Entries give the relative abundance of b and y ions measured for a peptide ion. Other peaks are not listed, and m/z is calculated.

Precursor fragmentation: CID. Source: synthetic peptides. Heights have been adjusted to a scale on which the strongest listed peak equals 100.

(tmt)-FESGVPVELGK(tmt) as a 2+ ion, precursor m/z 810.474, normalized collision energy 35
871.545 : 100 y6
749.403 : 70 b5
650.335 : 30 b4
546.381 : 19 y3
506.281 : 15 b2
1114.667 : 15 y9
433.297 : 12 y2
675.424 : 9 y4
1074.567 : 9 b8
593.313 : 8 b3
1027.635 : 8 y8
1244.672 : 8 b10
377.239 : 7 b1
1243.710 : 7 y10
945.524 : 6 b7
1187.651 : 6 b9
376.276 : 4 y1
970.613 : 4 y7
774.492 : 2 y5
846.456 : 2 b6

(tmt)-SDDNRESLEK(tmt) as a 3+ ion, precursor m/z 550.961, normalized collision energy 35
432.229 : 100 b2
547.256 : 98 b3
610.328 : 74 y8^2
376.276 : 73 y1
505.318 : 59 y2
705.434 : 46 y4
834.477 : 34 y5
638.304 : 27 b9^2
618.402 : 26 y3
409.204 : 23 b5^2
473.725 : 19 b6^2
317.202 : 13 b1
517.241 : 13 b7^2
495.793 : 10 y6^2
946.443 : 9 b6
661.299 : 7 b4
573.783 : 5 b8^2
667.841 : 4 y9^2
817.400 : 4 b5
188.642 : 3 y1^2
417.742 : 3 y5^2
353.221 : 1 y4^2

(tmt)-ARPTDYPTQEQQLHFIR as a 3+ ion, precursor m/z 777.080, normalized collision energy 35
385.722 : 100 b5^2
694.854 : 42 b10^2
822.913 : 40 b12^2
572.330 : 32 y4
879.455 : 31 b13^2
758.883 : 25 b11^2
947.984 : 25 b14^2
630.333 : 21 b9^2
685.414 : 21 y5
941.532 : 21 y7
1559.797 : 21 y12
1070.574 : 20 y8
813.473 : 19 y6
770.436 : 18 b5
933.499 : 17 b6
1021.518 : 17 b15^2
435.271 : 16 y3
467.253 : 14 b6^2
1396.733 : 14 y11
1078.060 : 13 b16^2
698.870 : 12 y11^2
566.303 : 11 b8^2
1198.633 : 8 y9
457.308 : 6 b2
1299.680 : 6 y10
515.780 : 5 b7^2
288.203 : 4 y2
599.820 : 4 y9^2
655.409 : 4 b4
1131.600 : 4 b8
1388.701 : 4 b10
301.207 : 3 b1
328.208 : 3 b4^2
343.211 : 3 y5^2
286.669 : 2 y4^2
535.791 : 2 y8^2
888.439 : 2 y14^2
936.966 : 2 y15^2
1015.016 : 2 y16^2
1030.552 : 2 b7
1259.658 : 2 b9
1516.759 : 2 b11
229.158 : 1 b2^2
471.269 : 1 y7^2
554.361 : 1 b3
837.915 : 1 y13^2
1757.902 : 1 b13

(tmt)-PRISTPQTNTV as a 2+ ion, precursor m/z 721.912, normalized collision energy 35
663.372 : 100 b10^2
612.849 : 57 b9^2
784.488 : 31 b5
659.336 : 26 y6
1009.599 : 22 b7
555.827 : 17 b8^2
505.303 : 13 b7^2
683.440 : 12 b4
1110.647 : 11 b8
1224.690 : 7 b9
596.408 : 6 b3
441.274 : 5 b6^2
483.324 : 4 b2
760.384 : 4 y7
327.223 : 2 b1
558.804 : 2 y10^2
562.283 : 2 y5
392.748 : 1 b5^2
434.225 : 1 y4

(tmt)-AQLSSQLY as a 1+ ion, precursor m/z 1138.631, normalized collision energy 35
957.557 : 100 b7
844.473 : 95 b6
629.382 : 24 b4
542.350 : 23 b3
429.266 : 20 b2
716.414 : 20 b5
838.430 : 2 y7

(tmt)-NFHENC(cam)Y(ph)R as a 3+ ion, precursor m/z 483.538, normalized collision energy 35
314.674 : 100 b3^2
491.282 : 21 b2
379.195 : 19 b4^2
692.222 : 17 y4
175.119 : 12 y1
436.217 : 12 b5^2
578.179 : 11 y3
628.340 : 11 b3
637.747 : 9 b7^2
821.265 : 8 y5
344.213 : 7 b1
418.149 : 5 y2
411.136 : 3 y5^2
516.232 : 2 b6^2
553.200 : 2 y7^2
757.383 : 2 b4
289.593 : 1 y3^2
346.615 : 1 y4^2